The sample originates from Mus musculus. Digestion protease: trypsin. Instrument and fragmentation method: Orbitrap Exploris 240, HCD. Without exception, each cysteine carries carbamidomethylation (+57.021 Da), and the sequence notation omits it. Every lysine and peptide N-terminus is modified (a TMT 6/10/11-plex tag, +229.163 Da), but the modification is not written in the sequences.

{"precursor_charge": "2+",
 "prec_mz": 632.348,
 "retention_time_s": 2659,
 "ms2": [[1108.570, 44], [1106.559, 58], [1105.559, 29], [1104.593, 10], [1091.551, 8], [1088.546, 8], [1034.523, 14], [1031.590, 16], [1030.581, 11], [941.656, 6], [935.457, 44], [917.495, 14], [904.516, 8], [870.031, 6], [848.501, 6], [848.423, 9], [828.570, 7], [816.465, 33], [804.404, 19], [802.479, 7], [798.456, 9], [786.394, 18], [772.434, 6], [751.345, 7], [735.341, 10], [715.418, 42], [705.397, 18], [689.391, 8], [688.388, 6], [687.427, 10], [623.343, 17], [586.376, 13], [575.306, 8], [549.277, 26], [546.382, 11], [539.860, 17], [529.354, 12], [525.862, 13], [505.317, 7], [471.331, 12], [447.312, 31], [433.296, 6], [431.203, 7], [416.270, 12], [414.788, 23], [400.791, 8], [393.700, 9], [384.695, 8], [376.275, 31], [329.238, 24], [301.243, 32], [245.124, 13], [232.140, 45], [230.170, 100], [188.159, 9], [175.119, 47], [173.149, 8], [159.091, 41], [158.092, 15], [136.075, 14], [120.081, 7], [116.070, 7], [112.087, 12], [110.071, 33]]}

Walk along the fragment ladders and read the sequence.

The uncharged mass of the precursor at m/z 632.348 (2+) is 1262.681 Da.

Reading from the C-terminal end, the y series starts at water plus a proton (19.018):
y1 175.119: +156.101 = R
y? 549.277: +374.158 = a gap that this step does not resolve
y? 735.341: +186.064 = a mass that would fit W, or A + D, or E + G
y? 848.423: +113.082 = L/I
y? 935.457: +87.034 = S
From the end of the y ladder to the whole peptide (MH+): 328.23 = V with the terminal +229.16

b ladder, read from the N-terminal end, beginning with a proton (1.007):
b1 329.238: +328.231 = V with the terminal +229.16
b2 416.270: +87.032 = S
b3 529.354: +113.084 = L/I
b4 586.376: +57.022 = G
b5 715.418: +129.042 = E
b6 816.465: +101.047 = T
Spacing between the final b ion and MH+ minus water: 429.21 = a gap that this step does not resolve

Between the cleavages of b 816.465 and y 175.119, by the precursor mass: 273.11 = a mass that would fit C(+57.02) + L/I, or S + W

These steps get as far as VSLGET(273.11 Da)R, leaving the gaps open. L is written for L/I.

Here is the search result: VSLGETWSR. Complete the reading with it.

273.11: WS, 273.111 by calculation
Whole peptide: calculated 1262.682 Da, measured 1262.681.

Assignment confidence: 99%
Ion assignments: imm R-NH3 (112.087), y1-NH3+ (158.092), imm W (159.091), y1+ (175.119), intact tag (230.170), y2-NH3+ (245.124), a1+ (301.243), b1+ (329.238), b2+ (416.270), y3-NH3+ (431.203), b3+ (529.354), y4+ (549.277), b4+ (586.376), precursor-H2O++ (623.343), a5+ (687.427), b5+ (715.418), y6+ (735.341), b6-H2O+ (798.456), b6+ (816.465), y7+ (848.423), y8+ (935.457)